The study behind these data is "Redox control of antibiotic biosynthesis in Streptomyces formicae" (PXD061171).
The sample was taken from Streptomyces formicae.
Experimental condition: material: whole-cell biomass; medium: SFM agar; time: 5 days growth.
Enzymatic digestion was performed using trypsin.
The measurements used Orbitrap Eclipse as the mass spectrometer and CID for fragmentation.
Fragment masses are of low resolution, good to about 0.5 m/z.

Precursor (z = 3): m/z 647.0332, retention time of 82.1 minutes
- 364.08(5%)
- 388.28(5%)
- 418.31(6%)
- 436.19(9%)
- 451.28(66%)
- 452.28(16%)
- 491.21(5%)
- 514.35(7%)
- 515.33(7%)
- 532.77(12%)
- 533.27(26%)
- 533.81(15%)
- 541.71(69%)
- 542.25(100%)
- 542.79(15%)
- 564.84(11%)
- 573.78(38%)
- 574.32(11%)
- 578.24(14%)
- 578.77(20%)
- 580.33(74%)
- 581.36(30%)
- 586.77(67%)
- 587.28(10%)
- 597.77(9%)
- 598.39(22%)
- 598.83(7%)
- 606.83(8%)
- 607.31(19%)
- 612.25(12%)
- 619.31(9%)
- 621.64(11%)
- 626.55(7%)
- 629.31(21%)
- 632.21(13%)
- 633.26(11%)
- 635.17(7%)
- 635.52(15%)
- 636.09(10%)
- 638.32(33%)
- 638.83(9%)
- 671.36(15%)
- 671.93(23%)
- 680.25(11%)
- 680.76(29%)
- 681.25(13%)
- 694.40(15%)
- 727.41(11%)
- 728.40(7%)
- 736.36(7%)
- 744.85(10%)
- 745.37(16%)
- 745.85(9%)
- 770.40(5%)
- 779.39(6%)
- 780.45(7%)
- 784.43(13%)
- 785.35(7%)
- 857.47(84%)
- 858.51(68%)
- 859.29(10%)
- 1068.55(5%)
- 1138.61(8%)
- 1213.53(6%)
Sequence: (+304.21)-LYLYPNSGFEK(+304.21), 0.99
Molecular formula: C80[13C]14H141N15[15N]4O24
Monoisotopic mass: 1938.0748 Da
Explained intensity: 40%
Bonds covered: 8 of 10
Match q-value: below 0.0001
Source protein: Alpha-1,2-mannosidase (KY5_6162c, A0A291QH95)
Residues: 676-686
Protein's organism: Streptomyces formicae
Observed mass: 1938.078 Da
Explained peaks: 451.28 y1+; 580.33 y2+; 727.41 y3+; 784.43 y4+; 436.19 y5++; 542.25 y7++; 418.31 b1+; 694.40 b3+; 857.47 b4+; 1068.55 b6+; 578.77 b7++; 607.31 b8++; 745.37 b10++; 532.77 y7-H2O++; 1138.61 b7-NH3+; 597.77 b8-H2O++; 680.25 b9++ or y9++; 452.28 y1+ 13C; 785.35 y4+ 13C